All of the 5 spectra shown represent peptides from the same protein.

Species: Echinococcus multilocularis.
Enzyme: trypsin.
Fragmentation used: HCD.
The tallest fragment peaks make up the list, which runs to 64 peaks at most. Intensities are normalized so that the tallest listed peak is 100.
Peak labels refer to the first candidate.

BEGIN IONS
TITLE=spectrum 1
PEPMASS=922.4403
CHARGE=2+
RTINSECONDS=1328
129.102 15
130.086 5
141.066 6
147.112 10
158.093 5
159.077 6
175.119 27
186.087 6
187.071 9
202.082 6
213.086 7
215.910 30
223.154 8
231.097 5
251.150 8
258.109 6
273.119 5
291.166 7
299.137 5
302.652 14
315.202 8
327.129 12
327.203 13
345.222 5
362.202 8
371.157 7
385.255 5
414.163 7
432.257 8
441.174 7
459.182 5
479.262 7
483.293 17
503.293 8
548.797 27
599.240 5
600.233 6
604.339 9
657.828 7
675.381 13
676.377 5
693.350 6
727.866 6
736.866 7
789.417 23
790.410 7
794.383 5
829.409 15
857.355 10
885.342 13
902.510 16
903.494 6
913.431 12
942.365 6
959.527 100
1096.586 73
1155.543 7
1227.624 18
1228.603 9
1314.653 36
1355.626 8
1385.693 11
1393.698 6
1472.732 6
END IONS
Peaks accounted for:
175.119,y1
345.222,y3
432.257,y4
503.293,y5
604.339,y6
675.381,y7
789.417,y8
902.510,y9
959.527,y10
1096.586,y11
548.797,y11++
1227.624,y12
1314.653,y13
657.828,y13++
1385.693,y14
693.350,y14++
1472.732,y15
736.866,y15++
829.409,y17++
187.071,b2
258.109,b3
459.182,b5
885.342,b9
942.365,b10
158.093,y1-NH3
727.866,y15-H2O++
441.174,b5-H2O
599.240,b7-H2O
600.233,b7-NH3
159.077,a2
857.355,a9
913.431,precursor-H2O++
186.087,int. AN
202.082,int. NS
273.119,int. ANS
Best hit: ADANSASMHGLNATASAVR, probability 99%

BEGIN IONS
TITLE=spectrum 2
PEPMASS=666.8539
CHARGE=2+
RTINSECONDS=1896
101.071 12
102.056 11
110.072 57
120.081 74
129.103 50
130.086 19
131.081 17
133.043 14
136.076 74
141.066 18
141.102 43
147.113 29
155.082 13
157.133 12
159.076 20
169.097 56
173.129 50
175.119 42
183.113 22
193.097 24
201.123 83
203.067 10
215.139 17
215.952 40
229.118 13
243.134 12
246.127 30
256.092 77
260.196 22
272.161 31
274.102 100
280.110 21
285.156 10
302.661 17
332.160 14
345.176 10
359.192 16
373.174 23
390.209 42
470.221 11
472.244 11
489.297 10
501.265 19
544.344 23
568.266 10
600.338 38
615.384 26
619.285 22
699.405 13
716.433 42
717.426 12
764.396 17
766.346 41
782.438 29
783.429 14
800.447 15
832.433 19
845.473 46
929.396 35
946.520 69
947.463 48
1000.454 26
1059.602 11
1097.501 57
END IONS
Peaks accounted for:
147.113,y1
260.196,y2
544.344,y5
615.384,y6
716.433,y7
845.473,y8
946.520,y9
1059.602,y10
159.076,b2
274.102,b3
129.103,y1-H2O
130.086,y1-NH3
699.405,y7-NH3
141.066,b2-H2O
256.092,b3-H2O
470.221,b5-H2O
131.081,a2
285.156,int. GNL
102.056,immonium E
Best hit: ASDLTETAGNLLK, probability 99%
Probably co-isolated: KVSDAVVTVPAYFNDSQR, 3+, precursor 666.01. Ions: y1 175.119, y3 390.209, b5 501.265, b6 600.338, y6 766.346, b8 800.447, y8 1000.454, y9 1097.501

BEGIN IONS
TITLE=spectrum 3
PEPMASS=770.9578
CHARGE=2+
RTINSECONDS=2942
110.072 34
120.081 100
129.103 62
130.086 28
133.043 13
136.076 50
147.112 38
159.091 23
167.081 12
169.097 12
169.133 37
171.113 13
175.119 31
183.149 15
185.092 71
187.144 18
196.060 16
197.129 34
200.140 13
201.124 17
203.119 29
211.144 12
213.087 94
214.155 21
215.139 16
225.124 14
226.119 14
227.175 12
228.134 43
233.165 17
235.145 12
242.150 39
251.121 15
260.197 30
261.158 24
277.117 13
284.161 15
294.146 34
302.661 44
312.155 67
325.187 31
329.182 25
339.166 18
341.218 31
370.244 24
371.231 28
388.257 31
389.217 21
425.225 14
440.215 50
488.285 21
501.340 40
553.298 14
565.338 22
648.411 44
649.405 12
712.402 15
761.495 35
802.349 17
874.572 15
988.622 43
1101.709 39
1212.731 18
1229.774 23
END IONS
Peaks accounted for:
147.112,y1
260.197,y2
388.257,y3
501.340,y4
648.411,y5
761.495,y6
874.572,y7
988.622,y8
1101.709,y9
1229.774,y10
213.087,b2
312.155,b3
440.215,b4
553.298,b5
129.103,y1-H2O
130.086,y1-NH3
370.244,y3-H2O
371.231,y3-NH3
1212.731,y10-NH3
294.146,b3-H2O
185.092,a2
284.161,a3
169.133,int. PV-CO
197.129,int. PV
200.140,int. VQ-CO
214.155,int. QL-CO
227.175,int. LL
228.134,int. VQ
233.165,int. LF-CO
242.150,int. QL
261.158,int. LF
325.187,int. PVQ
341.218,int. VQL
389.217,int. FIQ
488.285,int. NLLF
120.081,immonium F
Best hit: DPVQLNLLFIQLK, probability 99%

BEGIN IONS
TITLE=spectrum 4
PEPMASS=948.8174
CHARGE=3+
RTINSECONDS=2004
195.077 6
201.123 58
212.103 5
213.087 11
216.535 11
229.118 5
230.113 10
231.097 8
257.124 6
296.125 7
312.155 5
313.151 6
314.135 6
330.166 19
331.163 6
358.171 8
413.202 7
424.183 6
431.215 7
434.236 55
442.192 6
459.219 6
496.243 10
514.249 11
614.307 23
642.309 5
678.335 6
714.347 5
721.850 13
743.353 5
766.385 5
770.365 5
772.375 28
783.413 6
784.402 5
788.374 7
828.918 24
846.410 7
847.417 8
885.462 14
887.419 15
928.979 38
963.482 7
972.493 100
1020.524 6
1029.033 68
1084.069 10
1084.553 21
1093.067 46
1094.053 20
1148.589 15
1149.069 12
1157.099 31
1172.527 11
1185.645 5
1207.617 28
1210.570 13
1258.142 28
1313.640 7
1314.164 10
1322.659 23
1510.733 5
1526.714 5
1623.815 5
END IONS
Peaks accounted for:
434.236,y4
887.419,y9
614.307,y12++
678.335,y13++
721.850,y14++
772.375,y15++
828.918,y16++
885.462,y17++
928.979,y18++
972.493,y19++
1029.033,y20++
1093.067,y21++
1157.099,y22++
1207.617,y23++
1258.142,y24++
1322.659,y25++
201.123,b2
330.166,b3
431.215,b4
788.374,b7
1148.589,b22++
358.171,y7-H2O++
1210.570,y12-NH3
1526.714,y15-NH3
963.482,y19-H2O++
1020.524,y20-NH3++
1084.069,y21-H2O++
1084.553,y21-NH3++
1314.164,y25-NH3++
312.155,b3-H2O
413.202,b4-H2O
514.249,b5-H2O
642.309,b6-H2O
770.365,b7-H2O
212.103,int. TQ-H2O
213.087,int. PD
229.118,int. VE
230.113,int. TQ
231.097,int. ET
257.124,int. QQ
313.151,int. SQP
331.163,int. TTQ
459.219,int. TTQQ
Best hit: TVETTQQLSSLLTSQPSRPGSPDATSR, probability 99%

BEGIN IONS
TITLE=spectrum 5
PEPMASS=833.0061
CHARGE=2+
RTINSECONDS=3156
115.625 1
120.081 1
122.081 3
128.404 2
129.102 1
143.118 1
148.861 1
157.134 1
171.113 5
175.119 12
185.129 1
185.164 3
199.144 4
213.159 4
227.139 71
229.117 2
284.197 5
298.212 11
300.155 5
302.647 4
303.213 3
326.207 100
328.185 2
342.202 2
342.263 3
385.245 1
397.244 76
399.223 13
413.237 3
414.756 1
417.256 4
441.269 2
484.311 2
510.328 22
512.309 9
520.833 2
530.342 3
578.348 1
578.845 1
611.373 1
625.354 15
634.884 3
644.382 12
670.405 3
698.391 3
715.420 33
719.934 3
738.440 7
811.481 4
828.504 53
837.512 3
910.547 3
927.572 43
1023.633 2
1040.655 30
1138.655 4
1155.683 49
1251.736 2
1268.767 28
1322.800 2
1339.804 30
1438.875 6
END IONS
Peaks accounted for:
175.119,y1
303.213,y2
417.256,y3
530.342,y4
644.382,y5
715.420,y6
828.504,y7
414.756,y7++
927.572,y8
1040.655,y9
520.833,y9++
1155.683,y10
578.348,y10++
1268.767,y11
634.884,y11++
1339.804,y12
670.405,y12++
1438.875,y13
719.934,y13++
227.139,b2
326.207,b3
397.244,b4
510.328,b5
625.354,b6
738.440,b7
837.512,b8
698.391,y6-NH3
811.481,y7-NH3
910.547,y8-NH3
1023.633,y9-NH3
1138.655,y10-NH3
1251.736,y11-NH3
199.144,a2
298.212,a3
143.118,int. VA-CO
157.134,int. AL-CO
171.113,int. VA
185.129,int. AL
185.164,int. IV-CO
213.159,int. IV
229.117,int. LD
284.197,int. IVA
300.155,int. ALD
328.185,int. DLV
342.202,int. LDL
399.223,int. VALD
413.237,int. ALDL
441.269,int. LDLV
578.845,y10++ M+1
Best hit: [+42.0106]-AIVALDLVIANLNKR, probability 99%

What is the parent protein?
Talin 2 (EmuJ_001166200, A0A068XTY4).